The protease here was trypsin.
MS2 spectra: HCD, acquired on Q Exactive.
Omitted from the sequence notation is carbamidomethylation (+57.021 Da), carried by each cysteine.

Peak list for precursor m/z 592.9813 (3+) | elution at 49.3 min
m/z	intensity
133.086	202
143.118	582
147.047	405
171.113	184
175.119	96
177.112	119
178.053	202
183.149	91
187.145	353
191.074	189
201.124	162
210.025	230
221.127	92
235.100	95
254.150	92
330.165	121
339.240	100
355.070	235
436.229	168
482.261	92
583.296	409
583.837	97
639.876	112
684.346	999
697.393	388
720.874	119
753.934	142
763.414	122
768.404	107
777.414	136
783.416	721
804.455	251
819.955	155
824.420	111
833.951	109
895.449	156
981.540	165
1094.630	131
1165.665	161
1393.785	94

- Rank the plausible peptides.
  AVGPIVDGDAVVTFNFR (99%)

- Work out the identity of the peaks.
  - y1+, 175.12
- y3+, 436.23
- y4+, 583.30
- y5+, 684.35
- y6+, 783.42
- b2+, 171.11
- b9+, 824.42
- b10+, 895.45
- a2+, 143.12
- int. VT, 201.12
- int. VGP, 254.15
- int. PIVDG, 482.26

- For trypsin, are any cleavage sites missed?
  No site was missed.

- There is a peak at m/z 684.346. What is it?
  The signal at m/z 684.346 is annotated y5+: the last 5 residues (TFNFR), charge 1+.